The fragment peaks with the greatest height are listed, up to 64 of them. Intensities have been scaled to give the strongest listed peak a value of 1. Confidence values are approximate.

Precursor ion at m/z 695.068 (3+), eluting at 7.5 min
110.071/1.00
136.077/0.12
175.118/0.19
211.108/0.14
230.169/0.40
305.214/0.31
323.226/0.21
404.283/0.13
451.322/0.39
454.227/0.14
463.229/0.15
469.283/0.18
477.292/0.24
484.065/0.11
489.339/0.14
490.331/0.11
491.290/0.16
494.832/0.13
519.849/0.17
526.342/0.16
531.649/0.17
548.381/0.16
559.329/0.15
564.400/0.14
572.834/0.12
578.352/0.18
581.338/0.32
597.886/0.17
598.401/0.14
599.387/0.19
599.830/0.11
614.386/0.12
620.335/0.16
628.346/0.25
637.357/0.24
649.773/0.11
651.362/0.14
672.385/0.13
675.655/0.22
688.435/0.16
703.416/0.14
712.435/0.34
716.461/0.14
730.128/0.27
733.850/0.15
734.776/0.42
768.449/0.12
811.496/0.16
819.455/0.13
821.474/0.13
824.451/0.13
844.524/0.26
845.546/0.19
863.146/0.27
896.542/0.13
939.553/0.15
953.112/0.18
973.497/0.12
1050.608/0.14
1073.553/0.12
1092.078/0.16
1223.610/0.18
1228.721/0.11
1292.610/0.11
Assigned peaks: 451.322 is y_1+ +K(+304.21), 712.435 is y_3+ +NF, 811.496 is y_4+ +V, 939.553 is y_5+ +Q, 620.335 is y_7++ +HY, 489.339 is b_2+ +(+304.21)-AL, 716.461 is b_4+ +LN, 844.524 is b_5+ +Q, 491.290 is b_6++ +H, 572.834 is b_7++ +Y, 628.346 is b_8-NH3++, 110.071 is imm. H, 136.077 is imm. Y, 305.214 is intact tag
Possible sequences:
- (+304.21)-ALLNQHYQVNFK(+304.21)	99%
Formula: C84[13C]14H153N21[15N]4O24 | Calculated mass: 2082.1871 Da | Intensity explained: 30% | Bond coverage: 8 of 11 | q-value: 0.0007 | Protein's organism: Homo sapiens | Observed mass: 2082.182 Da | Peptide ends: one end was not made by the enzyme | Residues the ladder does not order: A1-L2, L3-N4, N10-F11

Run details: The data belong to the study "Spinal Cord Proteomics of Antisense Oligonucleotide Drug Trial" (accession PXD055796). Derived from Homo sapiens. Digestion: trypsin. Fragment spectra were generated by HCD and measured on Orbitrap Astral.